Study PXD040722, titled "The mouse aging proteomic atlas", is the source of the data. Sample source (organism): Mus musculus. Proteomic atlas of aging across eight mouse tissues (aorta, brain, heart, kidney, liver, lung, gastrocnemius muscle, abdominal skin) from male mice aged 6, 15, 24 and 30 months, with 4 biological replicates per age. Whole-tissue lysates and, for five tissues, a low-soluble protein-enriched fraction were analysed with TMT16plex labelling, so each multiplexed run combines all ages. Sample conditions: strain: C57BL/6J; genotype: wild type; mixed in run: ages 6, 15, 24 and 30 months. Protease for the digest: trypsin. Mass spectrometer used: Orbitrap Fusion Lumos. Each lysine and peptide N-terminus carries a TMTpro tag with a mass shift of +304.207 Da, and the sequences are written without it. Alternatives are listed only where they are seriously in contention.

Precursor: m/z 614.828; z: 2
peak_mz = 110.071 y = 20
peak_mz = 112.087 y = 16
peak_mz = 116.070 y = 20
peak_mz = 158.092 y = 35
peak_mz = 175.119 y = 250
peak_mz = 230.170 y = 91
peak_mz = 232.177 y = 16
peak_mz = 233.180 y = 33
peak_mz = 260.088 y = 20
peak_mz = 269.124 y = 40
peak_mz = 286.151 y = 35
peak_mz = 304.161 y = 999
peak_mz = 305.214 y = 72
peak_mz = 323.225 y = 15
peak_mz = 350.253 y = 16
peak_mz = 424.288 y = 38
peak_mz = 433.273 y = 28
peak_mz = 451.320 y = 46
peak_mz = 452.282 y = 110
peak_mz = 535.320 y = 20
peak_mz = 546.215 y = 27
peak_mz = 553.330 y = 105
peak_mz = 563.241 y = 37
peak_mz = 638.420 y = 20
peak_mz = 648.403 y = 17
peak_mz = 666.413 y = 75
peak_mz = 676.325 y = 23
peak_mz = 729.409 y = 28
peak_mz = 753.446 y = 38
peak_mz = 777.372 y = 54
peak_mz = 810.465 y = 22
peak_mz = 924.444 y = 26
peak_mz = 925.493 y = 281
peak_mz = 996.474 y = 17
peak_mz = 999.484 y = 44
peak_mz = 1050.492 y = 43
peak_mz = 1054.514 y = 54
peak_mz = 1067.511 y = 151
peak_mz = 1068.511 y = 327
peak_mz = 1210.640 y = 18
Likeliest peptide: FTISGDER
Probability correct: 99%
PTMs: only the fixed ones | Molecular formula: C47[13C]7H86N12[15N]2O18 | Calculated mass: 1227.6420 Da | Cleavages seen: 7 of 7 | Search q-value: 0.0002 | Protein: N-acylethanolamine-hydrolyzing acid amidase (Naaa, Q9D7V9) | Location: 194-201 | Species: Mus musculus | Observed mass: 1227.641 Da | Order taken from the database: none
Interpreted peaks: 304.161 y2 | 925.493 b6 | 175.119 y1 | 452.282 b1 | 553.330 b2 | 666.413 b3 | 305.214 cleaved tag | 777.372 y7 | 424.288 a1 | 753.446 b4 | 563.241 y5 | 286.151 y2-H2O | 158.092 y1-NH3 | 546.215 y5-NH3 | 676.325 y6 | 810.465 b5 | 638.420 a3 | 260.088 internal SGD | 535.320 b2-H2O | 648.403 b3-H2O | 112.087 imm. R-NH3